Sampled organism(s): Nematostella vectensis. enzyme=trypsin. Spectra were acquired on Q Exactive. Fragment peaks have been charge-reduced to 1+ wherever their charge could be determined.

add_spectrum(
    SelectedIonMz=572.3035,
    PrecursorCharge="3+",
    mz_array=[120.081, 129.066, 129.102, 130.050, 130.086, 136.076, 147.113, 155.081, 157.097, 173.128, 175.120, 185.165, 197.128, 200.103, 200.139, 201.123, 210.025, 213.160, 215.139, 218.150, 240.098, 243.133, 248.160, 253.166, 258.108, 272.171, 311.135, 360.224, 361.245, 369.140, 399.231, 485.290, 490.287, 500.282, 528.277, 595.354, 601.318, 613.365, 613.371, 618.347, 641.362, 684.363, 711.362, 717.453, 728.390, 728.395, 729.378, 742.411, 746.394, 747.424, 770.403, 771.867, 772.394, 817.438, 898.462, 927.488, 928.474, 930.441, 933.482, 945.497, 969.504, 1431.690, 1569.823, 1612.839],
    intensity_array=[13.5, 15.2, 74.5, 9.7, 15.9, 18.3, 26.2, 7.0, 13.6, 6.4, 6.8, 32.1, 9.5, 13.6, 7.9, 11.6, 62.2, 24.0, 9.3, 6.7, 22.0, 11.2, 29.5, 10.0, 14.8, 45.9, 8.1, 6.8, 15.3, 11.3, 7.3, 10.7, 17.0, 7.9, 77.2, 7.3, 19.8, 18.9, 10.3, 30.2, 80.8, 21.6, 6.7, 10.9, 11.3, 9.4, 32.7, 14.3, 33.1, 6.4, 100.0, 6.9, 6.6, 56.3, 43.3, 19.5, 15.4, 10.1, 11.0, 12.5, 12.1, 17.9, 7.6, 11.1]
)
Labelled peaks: y1-H2O at 129.102; y1-NH3 at 130.086; y1 at 147.113; internal LT-H2O at 197.128; internal QA at 200.103; internal LT at 215.139; internal EQ-H2O at 240.098; internal EL at 243.133; y2 at 248.160; b2-NH3 at 253.166; internal EQ at 258.108; y3 at 361.245; b3 at 399.231; y4 at 490.287; a4 at 500.282; b4 at 528.277; y5-NH3 at 601.318; a5 at 613.365; y5 at 618.347; b5 at 641.362; y6-H2O at 728.395; y6-NH3 at 729.378; a6 at 742.411; b6 at 770.403; y7 at 817.438; b7 at 898.462; y8-H2O at 927.488; y8-NH3 at 928.474; y8 at 945.497; b8 at 969.504
First choice: LREELEQAQQELTK - very strong
Error: -0.6 ppm
Explained intensity: 62%
Cleavages seen: 11 of 13
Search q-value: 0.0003
From protein: Leucine zipper transcription factor-like protein 1 (NEMVEDRAFT_v1g91032, A7RRK9)
Position in protein: 253-266
Organism: Nematostella vectensis
Residues the ladder does not order: L1-E3